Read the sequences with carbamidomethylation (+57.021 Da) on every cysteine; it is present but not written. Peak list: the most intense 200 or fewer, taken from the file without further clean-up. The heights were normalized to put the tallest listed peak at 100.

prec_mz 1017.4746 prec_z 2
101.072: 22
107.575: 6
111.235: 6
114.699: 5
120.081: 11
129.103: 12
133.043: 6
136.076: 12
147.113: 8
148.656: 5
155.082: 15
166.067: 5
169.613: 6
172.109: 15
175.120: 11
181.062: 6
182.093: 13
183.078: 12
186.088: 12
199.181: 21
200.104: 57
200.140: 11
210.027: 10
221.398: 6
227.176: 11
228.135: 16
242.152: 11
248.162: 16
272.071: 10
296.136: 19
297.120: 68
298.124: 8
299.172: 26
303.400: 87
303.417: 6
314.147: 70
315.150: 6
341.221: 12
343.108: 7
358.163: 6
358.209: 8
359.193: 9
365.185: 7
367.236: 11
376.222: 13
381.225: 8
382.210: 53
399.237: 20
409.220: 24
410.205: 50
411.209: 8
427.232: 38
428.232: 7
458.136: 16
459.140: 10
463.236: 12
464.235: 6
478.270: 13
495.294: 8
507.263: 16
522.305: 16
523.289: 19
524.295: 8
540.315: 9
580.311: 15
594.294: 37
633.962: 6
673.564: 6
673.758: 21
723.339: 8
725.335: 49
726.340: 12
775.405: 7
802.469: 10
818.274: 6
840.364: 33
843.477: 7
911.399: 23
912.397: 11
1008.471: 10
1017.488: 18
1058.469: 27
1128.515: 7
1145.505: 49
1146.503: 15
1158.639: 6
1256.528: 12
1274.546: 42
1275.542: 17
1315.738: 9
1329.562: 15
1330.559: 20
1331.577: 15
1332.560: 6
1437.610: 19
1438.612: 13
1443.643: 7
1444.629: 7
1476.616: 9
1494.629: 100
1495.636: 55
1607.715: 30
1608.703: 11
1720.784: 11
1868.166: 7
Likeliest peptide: QANLLGYESFADMSMQTK [almost certain, 99%]
Mods: none | Molecular formula: C87H136N22O30S2 | Calculated monoisotopic mass: 2032.9234 Da | Precursor error: +5.5 ppm | Share of listed intensity explained: 69% | Protein match: LD37516p (Dmel\CG11771, Q9VC06) | Neutral mass: 2032.935 Da
Matched peaks: a1 at 101.072 | imm F at 120.081 | y1-18 at 129.103 | imm Y at 136.076 | y1 at 147.113 | a2 at 172.109 | b2-18 at 182.093 | b2-17 at 183.078 | int(AN) at 186.088 | int(LL-28) at 199.181 | b2 at 200.104 | int(NL-28) at 200.140 | int(LL) at 227.176 | int(NL) at 228.135 | y2 at 248.162 | b3-18 at 296.136 | b3-17 at 297.120 | b3-17 iso1 at 298.124 | int(ANL) at 299.172 | b3 at 314.147 | b3 iso1 at 315.150 | int(NLL) at 341.221 | y3-18 at 358.209 | y3-17 at 359.193 | y3 at 376.222 | a4 at 399.237 | b4-18 at 409.220 | b4-17 at 410.205 | b4-17 iso1 at 411.209 | b4 at 427.232 | b4 iso1 at 428.232 | y4 at 507.263 | b5-18 at 522.305 | b5-17 at 523.289 | b5-17 iso1 at 524.295 | b5 at 540.315 | b6-17 at 580.311 | y5 at 594.294 | y6 at 725.335 | y6 iso1 at 726.340 | y7 at 840.364 | y8 at 911.399 | y8 iso1 at 912.397 | parent-18^2 at 1008.471 | y9 at 1058.469 | y10 at 1145.505 | y10 iso1 at 1146.503 | y11-18 at 1256.528 | y11 at 1274.546 | y11 iso1 at 1275.542 | y12 at 1437.610 | y12 iso1 at 1438.612 | y13-18 at 1476.616 | y13 at 1494.629 | y13 iso1 at 1495.636 | y14 at 1607.715

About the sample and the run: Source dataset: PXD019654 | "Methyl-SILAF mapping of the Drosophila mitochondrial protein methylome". Species of origin: Drosophila melanogaster. Larvae grown on holidic food with light or isotope-labelled serine; total larval proteins reduced, alkylated, trypsin-digested, desalted on C18; LC-MS/MS on Q Exactive HF. The digesting enzyme was trypsin. The fragmentation method was HCD.